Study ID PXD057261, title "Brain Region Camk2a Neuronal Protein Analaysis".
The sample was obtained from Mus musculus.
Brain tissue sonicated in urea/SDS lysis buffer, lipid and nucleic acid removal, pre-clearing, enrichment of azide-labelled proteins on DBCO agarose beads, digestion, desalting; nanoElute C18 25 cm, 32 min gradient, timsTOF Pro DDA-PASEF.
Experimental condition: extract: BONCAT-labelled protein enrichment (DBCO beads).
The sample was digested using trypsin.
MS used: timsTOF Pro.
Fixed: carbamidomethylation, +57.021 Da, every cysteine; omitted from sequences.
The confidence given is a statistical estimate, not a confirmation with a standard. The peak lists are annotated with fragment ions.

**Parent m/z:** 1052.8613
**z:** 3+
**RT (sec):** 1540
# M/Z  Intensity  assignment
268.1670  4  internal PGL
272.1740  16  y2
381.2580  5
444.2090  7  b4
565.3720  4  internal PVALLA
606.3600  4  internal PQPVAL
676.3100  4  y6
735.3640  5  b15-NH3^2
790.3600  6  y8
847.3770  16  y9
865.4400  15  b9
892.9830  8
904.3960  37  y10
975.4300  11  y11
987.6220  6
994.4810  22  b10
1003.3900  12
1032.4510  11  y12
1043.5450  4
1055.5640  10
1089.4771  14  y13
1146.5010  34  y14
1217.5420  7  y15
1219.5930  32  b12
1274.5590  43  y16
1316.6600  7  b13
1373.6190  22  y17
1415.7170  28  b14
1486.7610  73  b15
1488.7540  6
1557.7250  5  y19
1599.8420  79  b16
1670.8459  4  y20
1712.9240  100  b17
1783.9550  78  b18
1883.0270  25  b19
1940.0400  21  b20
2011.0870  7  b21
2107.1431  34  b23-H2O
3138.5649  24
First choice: [+42.0106]-ASDKPGPGLEPQPVALLAVGAGGGAGGGGAM[+15.9949]GEPR - 99%
Formula: C134H218N40O46S
Calculated mass: 3155.5670 Da
Error: -1.5 ppm
Bond coverage: 21 of 34
Organism: Mus musculus
Residues the ladder does not order: A1-K4, P5-L9, P11-Q12, A30-E33, P34-R35